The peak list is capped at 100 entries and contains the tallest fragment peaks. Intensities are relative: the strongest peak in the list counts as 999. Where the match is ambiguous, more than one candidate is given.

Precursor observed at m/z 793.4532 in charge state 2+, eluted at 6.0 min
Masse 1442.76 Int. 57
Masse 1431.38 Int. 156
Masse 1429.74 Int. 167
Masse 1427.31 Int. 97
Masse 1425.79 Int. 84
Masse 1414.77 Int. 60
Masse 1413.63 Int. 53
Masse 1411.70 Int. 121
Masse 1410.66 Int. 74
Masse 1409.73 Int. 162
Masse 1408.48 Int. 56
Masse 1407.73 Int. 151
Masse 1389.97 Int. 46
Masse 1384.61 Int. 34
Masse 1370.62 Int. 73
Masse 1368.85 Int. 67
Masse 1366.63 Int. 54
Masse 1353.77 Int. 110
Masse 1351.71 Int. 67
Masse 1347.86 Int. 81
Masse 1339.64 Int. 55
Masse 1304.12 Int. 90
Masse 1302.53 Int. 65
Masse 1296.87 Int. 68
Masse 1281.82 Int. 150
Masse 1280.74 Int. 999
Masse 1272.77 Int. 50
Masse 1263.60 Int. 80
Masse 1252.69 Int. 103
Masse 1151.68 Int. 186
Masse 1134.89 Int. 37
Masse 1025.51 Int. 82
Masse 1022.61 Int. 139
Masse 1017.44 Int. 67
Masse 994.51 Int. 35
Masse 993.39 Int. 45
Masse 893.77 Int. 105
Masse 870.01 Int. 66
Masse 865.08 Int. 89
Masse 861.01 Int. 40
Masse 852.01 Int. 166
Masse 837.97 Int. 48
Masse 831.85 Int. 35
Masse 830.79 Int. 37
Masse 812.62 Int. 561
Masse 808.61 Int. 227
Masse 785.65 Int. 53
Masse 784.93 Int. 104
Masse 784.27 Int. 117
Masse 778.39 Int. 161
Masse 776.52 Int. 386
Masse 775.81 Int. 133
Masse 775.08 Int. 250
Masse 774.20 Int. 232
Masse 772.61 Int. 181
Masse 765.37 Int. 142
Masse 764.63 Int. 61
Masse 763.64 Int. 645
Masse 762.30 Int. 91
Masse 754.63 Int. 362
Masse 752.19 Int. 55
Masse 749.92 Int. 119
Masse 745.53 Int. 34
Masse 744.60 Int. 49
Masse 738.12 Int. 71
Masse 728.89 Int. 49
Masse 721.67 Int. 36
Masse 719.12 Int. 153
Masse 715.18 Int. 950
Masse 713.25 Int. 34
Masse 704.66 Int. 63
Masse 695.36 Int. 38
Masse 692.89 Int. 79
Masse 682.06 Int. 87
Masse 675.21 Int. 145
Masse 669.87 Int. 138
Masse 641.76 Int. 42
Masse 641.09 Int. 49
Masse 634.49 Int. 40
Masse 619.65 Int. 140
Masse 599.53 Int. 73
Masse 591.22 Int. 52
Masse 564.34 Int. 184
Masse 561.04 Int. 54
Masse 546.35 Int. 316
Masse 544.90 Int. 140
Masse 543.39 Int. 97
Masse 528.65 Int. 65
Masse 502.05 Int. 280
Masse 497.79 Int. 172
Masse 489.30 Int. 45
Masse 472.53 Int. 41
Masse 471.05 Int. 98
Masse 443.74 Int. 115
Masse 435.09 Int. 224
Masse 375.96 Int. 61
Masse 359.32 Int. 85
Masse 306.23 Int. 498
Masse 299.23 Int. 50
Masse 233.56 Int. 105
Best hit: (tmtpro)-K(tmtpro)REEEMR
ID confidence: probable
Other possibilities: none
Modifications: a TMTpro tag on the N-terminus and a TMTpro tag on K1
Calculated mass: 1584.8903 Da
Precursor error: +1.0 ppm
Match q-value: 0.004
Source protein: Transmembrane emp24 domain-containing protein 10 (Tmed10, Q9D1D4)
Protein's organism: Mus musculus
Order not fixed by the main ion series: K1-R2
Identified fragments:
306.23  y2
435.09  y3
564.34  y4
893.77  b2
1022.61  b3
1151.68  b4
1280.74  b5
1411.70  b6
675.21  y5-H2O
1263.60  b5-NH3
784.27  precursor-H2O(2+)
1281.82  b5 iso1

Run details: The origin of the sample is Mus musculus. Conditions of this sample: material: liver; mixed channels: liver from 8 mouse strains (129S1/SvImJ, A/J, C57BL/6J, CAST/EiJ, NOD/ShiLtJ, NZO/HlLtJ, PWK/PhJ, WSB/EiJ). Enzymatic digestion was performed using trypsin. Fragment spectra were generated by CID and measured on Orbitrap Eclipse. Expect fragment mass errors of up to 0.5 m/z.